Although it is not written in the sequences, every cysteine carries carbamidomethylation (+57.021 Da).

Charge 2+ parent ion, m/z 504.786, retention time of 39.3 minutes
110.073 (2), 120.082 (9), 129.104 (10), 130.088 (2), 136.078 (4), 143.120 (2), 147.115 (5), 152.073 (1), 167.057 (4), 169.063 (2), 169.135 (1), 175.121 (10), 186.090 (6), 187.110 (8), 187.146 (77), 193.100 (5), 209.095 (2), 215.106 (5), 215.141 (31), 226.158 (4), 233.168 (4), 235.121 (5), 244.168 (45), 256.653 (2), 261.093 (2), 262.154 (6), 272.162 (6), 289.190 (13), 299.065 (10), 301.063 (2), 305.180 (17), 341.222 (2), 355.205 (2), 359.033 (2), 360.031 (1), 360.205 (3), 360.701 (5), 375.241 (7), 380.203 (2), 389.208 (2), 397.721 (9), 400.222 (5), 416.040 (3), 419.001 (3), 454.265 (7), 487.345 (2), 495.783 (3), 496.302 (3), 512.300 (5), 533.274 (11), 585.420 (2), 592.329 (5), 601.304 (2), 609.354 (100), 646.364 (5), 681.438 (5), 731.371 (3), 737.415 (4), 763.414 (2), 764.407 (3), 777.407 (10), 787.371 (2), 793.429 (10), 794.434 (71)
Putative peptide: TLGQPHLSR
Estimated confidence: almost certain
Other possibilities: none close
Modified residues: none | Bonds covered: 8 of 8
Peak labels:
  175.121 y1
  262.154 y2
  375.241 y3
  512.300 y4
  256.653 y4^2
  609.354 y5
  305.180 y5^2
  737.415 y6
  794.434 y7
  397.721 y7^2
  454.265 y8^2
  215.141 b2
  272.162 b3
  400.222 b4
  592.329 y5-NH3
  360.205 y6-H2O^2
  360.701 y6-NH3^2
  777.407 y7-NH3
  389.208 y7-NH3^2
  187.146 a2
  244.168 a3
  495.783 prec-H2O^2
  186.090 GQ internal
  235.121 PH internal
  110.073 immonium H

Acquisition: Sampled organism(s): Homo sapiens. Fragmentation technique: HCD.